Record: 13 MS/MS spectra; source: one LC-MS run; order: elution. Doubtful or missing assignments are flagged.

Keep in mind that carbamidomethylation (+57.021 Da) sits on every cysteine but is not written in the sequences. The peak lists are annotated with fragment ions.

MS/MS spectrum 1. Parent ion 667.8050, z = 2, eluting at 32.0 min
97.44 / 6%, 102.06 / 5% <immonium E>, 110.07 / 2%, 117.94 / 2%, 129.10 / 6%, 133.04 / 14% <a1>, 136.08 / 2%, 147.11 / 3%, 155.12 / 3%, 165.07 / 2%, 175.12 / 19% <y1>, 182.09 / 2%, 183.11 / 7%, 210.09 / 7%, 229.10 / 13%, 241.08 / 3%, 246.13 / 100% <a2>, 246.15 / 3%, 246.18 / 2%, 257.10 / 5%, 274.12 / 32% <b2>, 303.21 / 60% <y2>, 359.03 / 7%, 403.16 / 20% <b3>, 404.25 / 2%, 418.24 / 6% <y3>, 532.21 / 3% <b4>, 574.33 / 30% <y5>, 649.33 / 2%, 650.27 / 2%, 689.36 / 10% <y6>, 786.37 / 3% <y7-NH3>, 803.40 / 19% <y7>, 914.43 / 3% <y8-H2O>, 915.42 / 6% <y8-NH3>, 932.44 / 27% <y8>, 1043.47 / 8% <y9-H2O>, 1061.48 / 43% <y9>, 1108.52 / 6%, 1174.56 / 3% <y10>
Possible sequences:
- CLEENN(+0.98)GVDKR (confidence 50%)
- CIEENN(+0.98)GVDKR (confidence 50%)

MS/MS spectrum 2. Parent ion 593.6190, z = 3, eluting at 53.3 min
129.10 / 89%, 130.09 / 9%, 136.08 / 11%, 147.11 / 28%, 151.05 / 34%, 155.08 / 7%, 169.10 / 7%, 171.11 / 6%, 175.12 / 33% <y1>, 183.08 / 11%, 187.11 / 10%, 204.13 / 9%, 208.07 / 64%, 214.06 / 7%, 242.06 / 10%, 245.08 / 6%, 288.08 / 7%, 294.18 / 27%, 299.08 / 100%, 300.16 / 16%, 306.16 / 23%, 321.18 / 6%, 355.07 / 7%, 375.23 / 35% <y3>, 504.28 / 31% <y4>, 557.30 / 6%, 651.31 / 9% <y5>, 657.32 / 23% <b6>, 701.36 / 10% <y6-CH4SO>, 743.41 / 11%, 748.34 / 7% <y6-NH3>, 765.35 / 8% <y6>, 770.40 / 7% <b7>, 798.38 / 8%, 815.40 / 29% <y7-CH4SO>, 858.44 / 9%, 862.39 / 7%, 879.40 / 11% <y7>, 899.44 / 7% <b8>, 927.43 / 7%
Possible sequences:
- LKDGENLENNM(+15.99)ESLR as its M+1 isotope (confidence 99%)

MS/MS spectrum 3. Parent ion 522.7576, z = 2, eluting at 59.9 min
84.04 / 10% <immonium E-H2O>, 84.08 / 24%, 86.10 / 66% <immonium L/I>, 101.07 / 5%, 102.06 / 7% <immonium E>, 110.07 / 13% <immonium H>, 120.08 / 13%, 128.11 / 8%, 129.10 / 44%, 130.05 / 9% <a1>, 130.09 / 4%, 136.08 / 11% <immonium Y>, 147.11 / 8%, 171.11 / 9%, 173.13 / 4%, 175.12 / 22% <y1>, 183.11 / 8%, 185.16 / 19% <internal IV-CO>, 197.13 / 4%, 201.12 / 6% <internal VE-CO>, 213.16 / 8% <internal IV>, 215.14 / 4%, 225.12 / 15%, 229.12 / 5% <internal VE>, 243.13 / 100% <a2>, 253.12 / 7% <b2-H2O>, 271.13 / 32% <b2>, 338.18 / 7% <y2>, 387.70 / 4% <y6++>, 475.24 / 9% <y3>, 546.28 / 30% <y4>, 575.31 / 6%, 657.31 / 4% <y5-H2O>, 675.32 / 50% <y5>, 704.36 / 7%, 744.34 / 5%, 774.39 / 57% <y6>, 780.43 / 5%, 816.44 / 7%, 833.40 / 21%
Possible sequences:
- (+42.01)-DIVEAHYR (confidence 70%)

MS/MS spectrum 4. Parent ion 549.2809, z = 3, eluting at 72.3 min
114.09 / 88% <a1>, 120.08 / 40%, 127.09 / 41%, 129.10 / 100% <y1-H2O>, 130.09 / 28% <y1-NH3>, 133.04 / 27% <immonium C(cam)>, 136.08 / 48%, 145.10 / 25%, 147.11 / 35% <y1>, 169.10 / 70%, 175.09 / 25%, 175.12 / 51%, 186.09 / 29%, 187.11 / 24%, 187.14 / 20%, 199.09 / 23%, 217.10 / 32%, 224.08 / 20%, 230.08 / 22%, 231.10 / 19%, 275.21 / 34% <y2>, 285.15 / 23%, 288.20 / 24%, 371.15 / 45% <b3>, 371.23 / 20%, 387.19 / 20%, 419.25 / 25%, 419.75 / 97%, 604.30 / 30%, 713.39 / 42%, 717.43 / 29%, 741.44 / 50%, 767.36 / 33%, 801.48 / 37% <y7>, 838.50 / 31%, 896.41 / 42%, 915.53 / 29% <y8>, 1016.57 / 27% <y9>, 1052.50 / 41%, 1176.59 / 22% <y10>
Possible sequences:
- (+42.01)-VNDVCTNGQDLIKK (confidence 90%)

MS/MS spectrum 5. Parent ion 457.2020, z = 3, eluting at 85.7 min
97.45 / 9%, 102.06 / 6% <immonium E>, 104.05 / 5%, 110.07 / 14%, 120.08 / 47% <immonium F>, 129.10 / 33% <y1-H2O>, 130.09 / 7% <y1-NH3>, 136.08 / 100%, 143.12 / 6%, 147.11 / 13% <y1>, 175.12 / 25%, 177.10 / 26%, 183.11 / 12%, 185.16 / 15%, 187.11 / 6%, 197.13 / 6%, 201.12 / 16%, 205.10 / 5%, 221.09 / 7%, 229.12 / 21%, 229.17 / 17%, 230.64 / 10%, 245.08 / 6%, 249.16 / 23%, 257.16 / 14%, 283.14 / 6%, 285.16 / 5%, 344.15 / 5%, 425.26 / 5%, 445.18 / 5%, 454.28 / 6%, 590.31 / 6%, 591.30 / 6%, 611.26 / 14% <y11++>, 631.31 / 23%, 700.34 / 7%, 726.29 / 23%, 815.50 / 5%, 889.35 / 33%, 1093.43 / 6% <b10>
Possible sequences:
- FQTEDDAQTGEK as its M+1 isotope (confidence 60%)

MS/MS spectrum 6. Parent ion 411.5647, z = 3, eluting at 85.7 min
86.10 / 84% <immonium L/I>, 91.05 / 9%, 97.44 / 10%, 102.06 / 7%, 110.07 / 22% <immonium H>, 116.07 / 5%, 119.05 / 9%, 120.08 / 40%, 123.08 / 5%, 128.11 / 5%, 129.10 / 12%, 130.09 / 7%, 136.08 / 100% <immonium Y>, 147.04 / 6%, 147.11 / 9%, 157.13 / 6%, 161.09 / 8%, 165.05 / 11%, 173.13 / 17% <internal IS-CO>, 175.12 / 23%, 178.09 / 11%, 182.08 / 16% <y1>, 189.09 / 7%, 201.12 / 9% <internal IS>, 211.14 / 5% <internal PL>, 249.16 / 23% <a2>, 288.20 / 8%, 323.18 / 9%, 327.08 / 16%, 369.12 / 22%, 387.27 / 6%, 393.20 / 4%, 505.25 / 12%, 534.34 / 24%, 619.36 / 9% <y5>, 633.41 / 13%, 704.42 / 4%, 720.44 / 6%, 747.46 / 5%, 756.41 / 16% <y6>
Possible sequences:
- YISIHRPLAY (confidence 65%)

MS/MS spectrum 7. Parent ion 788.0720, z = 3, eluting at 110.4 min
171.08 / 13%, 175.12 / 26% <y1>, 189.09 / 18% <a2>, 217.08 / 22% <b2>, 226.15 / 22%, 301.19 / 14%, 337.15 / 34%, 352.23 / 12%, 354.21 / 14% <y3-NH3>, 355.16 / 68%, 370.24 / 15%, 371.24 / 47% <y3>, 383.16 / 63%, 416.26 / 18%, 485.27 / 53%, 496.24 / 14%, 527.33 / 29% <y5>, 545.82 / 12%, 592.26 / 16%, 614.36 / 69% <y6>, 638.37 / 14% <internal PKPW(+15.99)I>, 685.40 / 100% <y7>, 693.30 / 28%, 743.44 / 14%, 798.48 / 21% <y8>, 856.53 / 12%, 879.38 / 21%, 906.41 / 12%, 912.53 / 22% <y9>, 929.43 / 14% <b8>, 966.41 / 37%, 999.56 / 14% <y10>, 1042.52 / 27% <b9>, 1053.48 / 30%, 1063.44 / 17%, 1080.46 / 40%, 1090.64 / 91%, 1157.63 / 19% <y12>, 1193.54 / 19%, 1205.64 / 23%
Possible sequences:
- SETSPKPW(+15.99)IYGTSNLASGVPVR (confidence 50%)
- SETSP(+15.99)KPWIYGTSNLASGVPVR (confidence 10%)
- SETSPKP(+15.99)WIYGTSNLASGVPVR (confidence 10%)

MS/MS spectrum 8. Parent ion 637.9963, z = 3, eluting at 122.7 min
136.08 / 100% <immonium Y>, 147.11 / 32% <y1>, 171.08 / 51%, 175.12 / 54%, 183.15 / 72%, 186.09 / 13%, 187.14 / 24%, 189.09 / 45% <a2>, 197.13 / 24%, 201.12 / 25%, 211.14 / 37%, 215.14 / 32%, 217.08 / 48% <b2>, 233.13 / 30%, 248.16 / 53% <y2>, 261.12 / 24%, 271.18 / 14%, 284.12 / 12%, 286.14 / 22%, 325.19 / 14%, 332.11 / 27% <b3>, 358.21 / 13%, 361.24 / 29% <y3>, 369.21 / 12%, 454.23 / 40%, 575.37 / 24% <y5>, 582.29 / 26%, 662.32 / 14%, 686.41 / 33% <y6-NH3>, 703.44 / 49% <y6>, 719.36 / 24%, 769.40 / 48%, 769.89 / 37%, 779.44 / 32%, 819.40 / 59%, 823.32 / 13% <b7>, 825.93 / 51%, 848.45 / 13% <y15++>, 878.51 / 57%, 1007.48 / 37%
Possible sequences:
- TDDYGRDLSSVQTLLTK (confidence 90%)

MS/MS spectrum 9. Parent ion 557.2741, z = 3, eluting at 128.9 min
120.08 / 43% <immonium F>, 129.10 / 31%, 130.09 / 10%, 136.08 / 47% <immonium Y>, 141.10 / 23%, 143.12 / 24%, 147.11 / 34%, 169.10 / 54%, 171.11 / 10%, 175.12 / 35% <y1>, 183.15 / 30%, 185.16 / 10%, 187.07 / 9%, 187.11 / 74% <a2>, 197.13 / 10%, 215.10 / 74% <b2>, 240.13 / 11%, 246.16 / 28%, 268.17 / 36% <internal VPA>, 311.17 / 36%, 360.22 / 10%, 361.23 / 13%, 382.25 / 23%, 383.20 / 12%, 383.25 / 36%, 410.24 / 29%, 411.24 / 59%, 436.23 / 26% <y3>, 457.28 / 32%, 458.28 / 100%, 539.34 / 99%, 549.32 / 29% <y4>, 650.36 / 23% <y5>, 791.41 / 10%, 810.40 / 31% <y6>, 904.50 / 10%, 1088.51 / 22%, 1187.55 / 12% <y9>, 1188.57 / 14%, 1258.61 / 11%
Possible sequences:
- DVVPAVYDCTLNFR as its M+1 isotope (confidence 99%)

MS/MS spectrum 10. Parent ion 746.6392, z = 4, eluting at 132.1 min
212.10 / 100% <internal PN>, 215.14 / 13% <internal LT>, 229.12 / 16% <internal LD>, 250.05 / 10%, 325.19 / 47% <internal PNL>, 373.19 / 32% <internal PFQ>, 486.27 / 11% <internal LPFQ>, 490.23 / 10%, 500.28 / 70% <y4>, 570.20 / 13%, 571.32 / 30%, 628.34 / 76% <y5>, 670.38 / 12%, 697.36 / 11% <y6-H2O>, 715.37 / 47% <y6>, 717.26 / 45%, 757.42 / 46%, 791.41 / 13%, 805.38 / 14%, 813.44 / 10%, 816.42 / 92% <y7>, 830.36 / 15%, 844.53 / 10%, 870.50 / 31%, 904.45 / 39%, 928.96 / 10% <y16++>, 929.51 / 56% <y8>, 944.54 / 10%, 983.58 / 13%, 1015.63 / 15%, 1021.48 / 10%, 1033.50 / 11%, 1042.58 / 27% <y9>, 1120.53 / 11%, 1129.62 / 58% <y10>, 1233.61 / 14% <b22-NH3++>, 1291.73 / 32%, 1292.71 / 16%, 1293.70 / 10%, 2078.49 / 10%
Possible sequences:
- TSPNLPFQIKPSENHYSLLTSQPLDR as its M+1 isotope (confidence 90%)

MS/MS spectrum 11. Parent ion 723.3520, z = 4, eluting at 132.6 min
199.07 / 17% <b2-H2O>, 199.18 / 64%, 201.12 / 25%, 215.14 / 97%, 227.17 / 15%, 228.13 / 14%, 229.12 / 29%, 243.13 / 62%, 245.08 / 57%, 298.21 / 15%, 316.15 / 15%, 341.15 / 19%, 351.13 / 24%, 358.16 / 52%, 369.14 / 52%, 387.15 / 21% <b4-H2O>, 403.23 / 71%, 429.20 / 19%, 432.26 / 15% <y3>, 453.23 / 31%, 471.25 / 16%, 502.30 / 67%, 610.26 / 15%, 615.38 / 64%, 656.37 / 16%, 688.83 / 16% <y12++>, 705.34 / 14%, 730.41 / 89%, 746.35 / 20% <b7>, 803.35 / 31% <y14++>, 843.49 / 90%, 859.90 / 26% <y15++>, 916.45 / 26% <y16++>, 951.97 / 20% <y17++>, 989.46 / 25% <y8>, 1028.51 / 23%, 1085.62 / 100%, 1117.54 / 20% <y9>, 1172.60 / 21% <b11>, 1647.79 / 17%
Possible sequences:
- ESTSLLDELALINN(+0.98)GSDKGNEQEKER (confidence 75%)
- ESTSLLDELALIN(+0.98)NGSDKGNEQEKER (confidence 10%)

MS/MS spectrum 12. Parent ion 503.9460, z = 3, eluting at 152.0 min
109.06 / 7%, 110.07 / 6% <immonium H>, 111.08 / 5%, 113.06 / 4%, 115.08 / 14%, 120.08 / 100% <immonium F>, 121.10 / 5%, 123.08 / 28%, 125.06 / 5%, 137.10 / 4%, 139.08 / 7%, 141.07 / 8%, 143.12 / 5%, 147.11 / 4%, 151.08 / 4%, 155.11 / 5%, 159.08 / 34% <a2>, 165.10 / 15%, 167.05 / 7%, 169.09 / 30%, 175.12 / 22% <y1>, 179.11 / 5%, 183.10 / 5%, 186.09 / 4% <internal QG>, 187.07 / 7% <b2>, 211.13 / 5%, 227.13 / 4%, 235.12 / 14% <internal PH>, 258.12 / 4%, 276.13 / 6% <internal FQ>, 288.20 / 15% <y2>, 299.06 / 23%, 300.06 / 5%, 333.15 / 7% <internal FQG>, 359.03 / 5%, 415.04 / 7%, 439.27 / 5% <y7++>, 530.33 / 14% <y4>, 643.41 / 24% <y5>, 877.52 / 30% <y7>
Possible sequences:
- DAFQGLPHLLELR as its M+1 isotope (confidence 99%)

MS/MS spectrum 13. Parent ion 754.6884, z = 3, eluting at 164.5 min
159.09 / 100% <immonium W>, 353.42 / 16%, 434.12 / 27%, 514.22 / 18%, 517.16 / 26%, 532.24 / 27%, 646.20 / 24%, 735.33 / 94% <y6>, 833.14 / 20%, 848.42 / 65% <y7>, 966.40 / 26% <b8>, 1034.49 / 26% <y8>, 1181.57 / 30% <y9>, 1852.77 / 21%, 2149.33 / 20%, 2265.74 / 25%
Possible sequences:
- TEYSEENLLFWLACEDLK as its M+2 isotope (confidence 90%)

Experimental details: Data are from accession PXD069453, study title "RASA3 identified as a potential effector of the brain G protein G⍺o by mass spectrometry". Biological source: Mus musculus. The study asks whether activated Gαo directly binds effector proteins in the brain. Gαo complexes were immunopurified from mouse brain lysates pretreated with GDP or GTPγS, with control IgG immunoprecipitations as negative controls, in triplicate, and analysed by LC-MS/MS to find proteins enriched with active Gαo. Conditions of this sample: material: whole brain lysate immunoprecipitate; treatment: anti-Gαo IP, GTPγS; dose: 100 µM nucleotide; extract: gel plug in-gel tryptic digest. Proteins were cut into peptides with trypsin. Instrument and fragmentation method: Q Exactive Plus, HCD.